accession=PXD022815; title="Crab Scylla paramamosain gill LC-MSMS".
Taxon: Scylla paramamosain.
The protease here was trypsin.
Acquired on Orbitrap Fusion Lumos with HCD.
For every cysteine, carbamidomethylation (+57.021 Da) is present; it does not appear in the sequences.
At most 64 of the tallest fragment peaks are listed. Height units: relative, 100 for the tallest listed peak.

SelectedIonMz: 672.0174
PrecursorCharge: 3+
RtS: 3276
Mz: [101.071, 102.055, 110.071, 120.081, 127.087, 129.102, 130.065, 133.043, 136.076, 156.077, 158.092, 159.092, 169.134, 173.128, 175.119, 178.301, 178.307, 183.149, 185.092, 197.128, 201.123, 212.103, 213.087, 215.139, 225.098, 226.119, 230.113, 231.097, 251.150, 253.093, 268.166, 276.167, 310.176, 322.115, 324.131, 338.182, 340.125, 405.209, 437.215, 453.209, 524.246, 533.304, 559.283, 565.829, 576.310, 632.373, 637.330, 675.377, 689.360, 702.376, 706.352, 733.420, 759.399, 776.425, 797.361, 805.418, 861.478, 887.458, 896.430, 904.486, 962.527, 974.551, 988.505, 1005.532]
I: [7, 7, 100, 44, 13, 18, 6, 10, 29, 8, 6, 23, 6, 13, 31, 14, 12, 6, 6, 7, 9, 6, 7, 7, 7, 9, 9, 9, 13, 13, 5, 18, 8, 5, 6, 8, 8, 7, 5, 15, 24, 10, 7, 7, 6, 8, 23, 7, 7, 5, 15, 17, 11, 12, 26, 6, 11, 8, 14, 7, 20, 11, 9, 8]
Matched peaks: 175.119 (y1 +R), 276.167 (y2 +T), 405.209 (y3 +E), 576.310 (y4 +K(+43.01)), 675.377 (y5 +V), 776.425 (y6 +T), 904.486 (y7 +Q), 1005.532 (y8 +T), 689.360 (y11 2+ +CVL), 201.123 (b2 +SL), 338.182 (b3 +H), 453.209 (b4 +D), 524.246 (b5 +A), 637.330 (b6 +L), 797.361 (b7 +C), 896.430 (b8 +V), 805.418 (b14 2+), 158.092 (y1-NH3), 559.283 (y4-NH3), 759.399 (y6-NH3), 887.458 (y7-NH3), 988.505 (y8-NH3), 173.128 (a2), 197.128 (int LT-H2O), 212.103 (int TQ-H2O), 213.087 (int ET-H2O), 215.139 (int LT), 225.098 (int HD-CO), 230.113 (int TQ), 231.097 (int ET), 251.150 (int LH), 253.093 (int HD), 324.131 (int HDA), 437.215 (int LHDA), 101.071 (imm(Q)), 102.055 (imm(E)), 110.071 (imm(H)), 133.043 (imm(C(cam)))
ID: SLHDALCVLTQTVK(+43.01)ETR
Chance of being right: 90%
PTMs: carbamylation on K14
Monoisotopic mass: 2013.0313 Da
Bond coverage: 15 of 16
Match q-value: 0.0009
Protein: T-complex protein 1 subunit beta (O3P69_019306, A0AAW0SX82)
Taxon: Scylla paramamosain
Neutral mass: 2013.030 Da
Stretches of unproven order: S1-L2